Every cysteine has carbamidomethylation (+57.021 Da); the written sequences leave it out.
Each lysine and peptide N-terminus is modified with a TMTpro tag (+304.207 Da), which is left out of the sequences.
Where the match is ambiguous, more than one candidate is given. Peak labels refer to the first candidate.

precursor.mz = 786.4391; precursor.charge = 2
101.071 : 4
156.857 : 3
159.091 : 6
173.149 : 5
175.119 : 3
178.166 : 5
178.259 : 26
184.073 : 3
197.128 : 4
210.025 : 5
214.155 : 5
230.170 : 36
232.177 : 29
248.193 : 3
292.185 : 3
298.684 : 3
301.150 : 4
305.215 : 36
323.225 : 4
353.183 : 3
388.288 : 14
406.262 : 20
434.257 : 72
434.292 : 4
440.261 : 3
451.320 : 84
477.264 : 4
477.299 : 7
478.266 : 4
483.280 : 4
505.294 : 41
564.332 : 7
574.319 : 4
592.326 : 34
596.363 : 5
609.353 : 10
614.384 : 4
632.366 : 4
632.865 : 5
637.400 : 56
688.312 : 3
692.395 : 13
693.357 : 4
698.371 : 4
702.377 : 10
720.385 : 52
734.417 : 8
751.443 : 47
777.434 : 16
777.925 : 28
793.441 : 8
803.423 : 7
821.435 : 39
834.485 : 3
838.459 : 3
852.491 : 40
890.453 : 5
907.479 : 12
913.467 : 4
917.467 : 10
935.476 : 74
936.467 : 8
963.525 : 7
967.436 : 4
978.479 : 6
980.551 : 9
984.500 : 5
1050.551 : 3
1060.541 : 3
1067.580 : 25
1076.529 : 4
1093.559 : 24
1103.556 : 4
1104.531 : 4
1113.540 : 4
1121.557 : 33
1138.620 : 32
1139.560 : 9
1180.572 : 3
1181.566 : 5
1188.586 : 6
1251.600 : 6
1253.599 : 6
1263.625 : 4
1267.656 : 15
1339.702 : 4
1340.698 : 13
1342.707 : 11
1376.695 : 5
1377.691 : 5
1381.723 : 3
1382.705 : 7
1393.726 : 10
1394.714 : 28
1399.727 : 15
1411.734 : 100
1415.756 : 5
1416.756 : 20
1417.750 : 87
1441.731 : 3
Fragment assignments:
* 451.320 = y1
* 935.476 = b6
* 434.257 = b1
* 637.400 = y2
* 720.385 = b4
* 751.443 = y3
* 505.294 = b2
* 852.491 = y4
* 821.435 = b5
* 305.215 = tag ion
* 592.326 = b3
* 1121.557 = b7
* 1138.620 = y7
* 777.925 = precursor-NH3++
* 1067.580 = y6
* 1093.559 = a7
* 406.262 = a1
* 777.434 = precursor-H2O++
* 692.395 = a4
* 907.479 = a6
* 917.467 = b6-H2O
* 702.377 = b4-H2O
* 980.551 = y5
* 734.417 = y3-NH3
* 793.441 = a5
* 803.423 = b5-H2O
* 477.299 = a2
* 564.332 = a3
* 963.525 = y5-NH3
* 159.091 = immonium W
* 1104.531 = b7-NH3
* 574.319 = b3-H2O
* 1103.556 = b7-H2O
* 434.292 = y1-NH3
* 101.071 = immonium Q
* 834.485 = y4-H2O
* 1050.551 = y6-NH3
ID: EASQTNWK (high, 99%)
Formula: C57[13C]14H112N14[15N]4O21
Calculated monoisotopic mass: 1570.8601 Da
Precursor mass error: +2.3 ppm
Intensity explained: 58%
Cleavages seen: 7 of 7
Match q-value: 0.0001
Protein: Titin (Ttn, A2ASS6)
Organism: Mus musculus

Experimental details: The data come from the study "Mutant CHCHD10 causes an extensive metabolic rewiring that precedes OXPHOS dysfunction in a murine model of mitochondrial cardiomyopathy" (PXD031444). Biological source: Mus musculus. Sample conditions: material: heart. The digesting enzyme was trypsin. Precursors were fragmented using HCD; instrument: Orbitrap Fusion Lumos.